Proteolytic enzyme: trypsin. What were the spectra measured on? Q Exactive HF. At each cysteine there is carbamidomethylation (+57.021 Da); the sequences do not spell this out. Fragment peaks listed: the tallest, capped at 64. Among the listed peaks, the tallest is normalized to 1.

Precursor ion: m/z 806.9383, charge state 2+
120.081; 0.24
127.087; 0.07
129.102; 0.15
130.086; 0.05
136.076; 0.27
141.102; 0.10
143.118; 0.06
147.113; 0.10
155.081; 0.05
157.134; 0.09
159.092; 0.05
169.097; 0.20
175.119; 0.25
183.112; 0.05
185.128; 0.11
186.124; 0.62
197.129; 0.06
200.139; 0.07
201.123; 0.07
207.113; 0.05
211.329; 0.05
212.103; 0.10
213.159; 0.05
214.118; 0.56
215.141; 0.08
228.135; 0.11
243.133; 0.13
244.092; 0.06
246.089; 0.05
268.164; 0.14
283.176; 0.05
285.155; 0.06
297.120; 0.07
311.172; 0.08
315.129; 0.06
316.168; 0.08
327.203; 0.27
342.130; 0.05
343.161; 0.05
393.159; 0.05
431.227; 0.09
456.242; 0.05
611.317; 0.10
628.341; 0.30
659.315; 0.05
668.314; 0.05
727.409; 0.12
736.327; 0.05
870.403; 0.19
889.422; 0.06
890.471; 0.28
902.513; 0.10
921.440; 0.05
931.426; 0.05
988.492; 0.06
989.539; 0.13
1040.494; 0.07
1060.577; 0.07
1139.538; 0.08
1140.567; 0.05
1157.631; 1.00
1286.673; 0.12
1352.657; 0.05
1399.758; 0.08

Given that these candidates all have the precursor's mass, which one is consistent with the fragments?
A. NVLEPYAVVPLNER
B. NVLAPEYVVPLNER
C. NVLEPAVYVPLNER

(C)

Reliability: 99%
Assigned peaks: 175.119 -> y1+; 628.341 -> y5+; 727.409 -> y6+; 890.471 -> y7+; 989.539 -> y8+; 1060.577 -> y9+; 1157.631 -> y10+; 1286.673 -> y11+; 1399.758 -> y12+; 214.118 -> b2+; 327.203 -> b3+; 456.242 -> b4+; 611.317 -> y5-NH3+; 186.124 -> a2+; 141.102 -> internal PA-CO; 169.097 -> internal PA; 197.129 -> internal VP; 200.139 -> internal LN-CO; 213.159 -> internal VL; 215.141 -> internal LE-CO; 228.135 -> internal LN; 243.133 -> internal LE; 244.092 -> internal NE; 268.164 -> internal PAV; 431.227 -> internal PAVY; 136.076 -> immonium Y